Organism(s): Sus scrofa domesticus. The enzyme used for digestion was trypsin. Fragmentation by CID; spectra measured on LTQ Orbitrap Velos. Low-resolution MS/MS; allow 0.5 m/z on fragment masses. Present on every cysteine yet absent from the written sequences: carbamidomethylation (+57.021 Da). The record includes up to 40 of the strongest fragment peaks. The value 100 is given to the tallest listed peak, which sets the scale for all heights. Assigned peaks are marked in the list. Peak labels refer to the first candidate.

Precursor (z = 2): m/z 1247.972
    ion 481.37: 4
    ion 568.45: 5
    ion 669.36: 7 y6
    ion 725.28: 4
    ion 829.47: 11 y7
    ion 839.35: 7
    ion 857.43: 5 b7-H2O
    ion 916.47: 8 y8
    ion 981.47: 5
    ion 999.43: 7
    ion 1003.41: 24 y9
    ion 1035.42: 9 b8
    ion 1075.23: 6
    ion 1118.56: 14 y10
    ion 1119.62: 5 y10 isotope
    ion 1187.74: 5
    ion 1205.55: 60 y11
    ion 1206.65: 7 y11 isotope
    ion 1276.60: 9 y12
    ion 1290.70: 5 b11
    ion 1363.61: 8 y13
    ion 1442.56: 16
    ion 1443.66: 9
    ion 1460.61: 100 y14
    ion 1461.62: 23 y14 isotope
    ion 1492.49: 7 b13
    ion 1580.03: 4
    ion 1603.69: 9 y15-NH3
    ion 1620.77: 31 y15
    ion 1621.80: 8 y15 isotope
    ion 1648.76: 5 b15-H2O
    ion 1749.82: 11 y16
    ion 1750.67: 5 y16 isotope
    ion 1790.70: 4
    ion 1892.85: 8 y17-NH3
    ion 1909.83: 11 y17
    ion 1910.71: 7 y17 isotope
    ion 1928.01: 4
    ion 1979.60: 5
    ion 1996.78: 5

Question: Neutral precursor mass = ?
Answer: Neutral mass = 2 × (m/z − 1.00728) = 2493.929 Da.

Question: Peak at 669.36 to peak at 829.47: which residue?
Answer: The two peaks differ by 160.11; this matches cysteine (C) with carbamidomethylation, residue mass 160.03.

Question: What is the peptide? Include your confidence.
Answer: YFSTSCECPSASDSSCTSYNGK
Est. probability: 0.99

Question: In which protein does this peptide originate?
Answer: Tetraspanin (TSPAN8, A0A4X1W173), residues 165 to 186 (other genes whose proteins hold it: 1).

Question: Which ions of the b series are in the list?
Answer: b8, b11 and b13.

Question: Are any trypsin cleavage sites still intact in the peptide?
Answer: No missed sites.

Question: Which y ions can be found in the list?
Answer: y6, y7, y8, y9, y10, y11, y12, y13, y14, y15, y16 and y17.